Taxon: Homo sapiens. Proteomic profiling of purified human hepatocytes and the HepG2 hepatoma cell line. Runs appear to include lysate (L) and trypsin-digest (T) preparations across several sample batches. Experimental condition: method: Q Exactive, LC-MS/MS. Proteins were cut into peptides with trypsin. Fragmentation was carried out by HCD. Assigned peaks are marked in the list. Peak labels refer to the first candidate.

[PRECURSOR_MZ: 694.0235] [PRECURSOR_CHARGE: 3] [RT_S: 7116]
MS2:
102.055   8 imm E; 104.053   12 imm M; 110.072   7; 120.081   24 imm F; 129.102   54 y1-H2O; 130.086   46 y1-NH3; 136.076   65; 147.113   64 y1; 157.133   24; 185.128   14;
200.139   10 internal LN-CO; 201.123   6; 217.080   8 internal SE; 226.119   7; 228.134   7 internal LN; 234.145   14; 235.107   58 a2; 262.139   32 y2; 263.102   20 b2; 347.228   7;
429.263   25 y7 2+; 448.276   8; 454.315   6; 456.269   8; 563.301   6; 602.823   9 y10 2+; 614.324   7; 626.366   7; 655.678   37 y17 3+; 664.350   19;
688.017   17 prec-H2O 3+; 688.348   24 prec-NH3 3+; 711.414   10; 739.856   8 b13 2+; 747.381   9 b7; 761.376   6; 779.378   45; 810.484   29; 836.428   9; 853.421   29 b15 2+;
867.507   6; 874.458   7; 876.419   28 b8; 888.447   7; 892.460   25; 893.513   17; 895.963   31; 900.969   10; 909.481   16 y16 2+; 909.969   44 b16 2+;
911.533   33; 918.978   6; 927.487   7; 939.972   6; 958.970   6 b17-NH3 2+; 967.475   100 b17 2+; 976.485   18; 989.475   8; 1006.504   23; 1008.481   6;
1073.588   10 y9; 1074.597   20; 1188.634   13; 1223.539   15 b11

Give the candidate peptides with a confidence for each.
DFASRGIEMSEVRLNLDK, 0.99